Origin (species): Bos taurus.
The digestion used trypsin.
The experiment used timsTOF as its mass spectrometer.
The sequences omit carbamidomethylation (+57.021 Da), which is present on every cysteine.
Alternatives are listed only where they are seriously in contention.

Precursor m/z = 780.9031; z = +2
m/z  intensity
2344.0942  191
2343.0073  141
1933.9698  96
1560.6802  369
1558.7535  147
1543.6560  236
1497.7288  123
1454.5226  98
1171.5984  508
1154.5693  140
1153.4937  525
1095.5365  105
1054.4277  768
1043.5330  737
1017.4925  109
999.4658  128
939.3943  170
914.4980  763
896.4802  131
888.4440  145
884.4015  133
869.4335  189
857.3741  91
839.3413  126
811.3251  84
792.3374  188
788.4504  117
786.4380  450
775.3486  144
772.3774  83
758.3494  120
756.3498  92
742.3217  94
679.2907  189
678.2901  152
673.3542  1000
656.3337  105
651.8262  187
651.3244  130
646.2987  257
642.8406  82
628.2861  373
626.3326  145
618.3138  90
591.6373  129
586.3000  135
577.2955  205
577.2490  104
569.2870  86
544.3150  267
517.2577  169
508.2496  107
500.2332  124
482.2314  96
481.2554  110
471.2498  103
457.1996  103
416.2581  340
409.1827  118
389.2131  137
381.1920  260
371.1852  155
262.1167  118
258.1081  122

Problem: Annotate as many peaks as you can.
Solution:
y_3: 416.2581
y_4: 544.3150
y_5: 673.3542
y_6: 786.4380
y_7: 914.4980
y_8: 1043.5330
y_9: 1171.5984
y_9(2+): 586.3000
y_10(2+): 642.8406
b_6: 775.3486
b_7: 888.4440
b_8: 1017.4925
y_5-17: 656.3337
y_7-18: 896.4802
y_9-17: 1154.5693
y_9-18(2+): 577.2955
b_8-18: 999.4658
prec-17(2+): 772.3774
int. QE: 258.1081
int. FLQ: 389.2131
int. EQLE: 500.2332

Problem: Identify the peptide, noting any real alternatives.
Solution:
#1 EFLQEQLEQLQR [0.99]
Probably co-isolated: GFGFVDFNSEEDAK [z=2] - b_3 262.1167, b_4 409.1827, b_5 508.2496, y_6 678.2901, y_8 939.3943, y_9 1054.4277, y_10 1153.4937